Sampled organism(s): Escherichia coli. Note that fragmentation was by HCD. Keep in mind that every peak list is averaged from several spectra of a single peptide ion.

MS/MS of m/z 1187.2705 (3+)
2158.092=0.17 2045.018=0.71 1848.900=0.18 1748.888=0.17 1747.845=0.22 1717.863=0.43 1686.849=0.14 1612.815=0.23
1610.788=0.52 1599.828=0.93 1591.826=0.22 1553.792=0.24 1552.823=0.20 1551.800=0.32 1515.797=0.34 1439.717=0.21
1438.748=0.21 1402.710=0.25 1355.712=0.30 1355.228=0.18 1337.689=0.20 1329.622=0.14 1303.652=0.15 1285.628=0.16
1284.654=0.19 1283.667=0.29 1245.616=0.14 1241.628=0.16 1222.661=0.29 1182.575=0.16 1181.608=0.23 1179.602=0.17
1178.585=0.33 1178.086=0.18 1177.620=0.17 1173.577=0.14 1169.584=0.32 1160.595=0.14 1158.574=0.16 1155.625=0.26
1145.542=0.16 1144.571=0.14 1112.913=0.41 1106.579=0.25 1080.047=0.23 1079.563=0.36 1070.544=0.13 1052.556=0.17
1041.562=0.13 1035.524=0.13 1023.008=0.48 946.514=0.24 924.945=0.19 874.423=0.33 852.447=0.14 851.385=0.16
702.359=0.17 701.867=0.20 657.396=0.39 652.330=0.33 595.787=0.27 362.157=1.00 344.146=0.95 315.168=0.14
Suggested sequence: SHHPYQTPELLVLPVTHGDTDYLSWLNASLR (99%)
Modified residues: none
Molecular formula: C162H243N43O48
Theoretical neutral mass: 3558.7896 Da
Matched intensity: 62%
Peaks accounted for: 362.157 [b3] | 344.146 [b3-18] | 1599.828 [y28^2+] | 2045.018 [y18] | 1610.788 [y14] | 1023.008 [y18^2+] | 1079.563 [y19^2+] | 1515.797 [b13] | 652.330 [b11^2+] | 874.423 [y15^2+] | 1169.584 [b21^2+] | 1355.712 [y24^2+ isotope] | 1222.661 [y10] | 595.787 [b10^2+] | 1402.710 [b12] | 946.514 [y8] | 1553.792 [y13] | 1181.608 [prec-17^3+] | 1747.845 [y15] | 1438.748 [y12] | 1337.689 [y11] | 701.867 [b12^2+] | 924.945 [y16^2+] | 1848.900 [y16] | 1355.228 [y24^2+] | 2158.092 [y19] | 1052.556 [b19-18^2+] | 702.359 [b12^2+ isotope] | 1285.628 [b11-18] | 851.385 [b7] | 1303.652 [b11] | 1160.595 [b21-18^2+] | 1070.544 [y19-18^2+]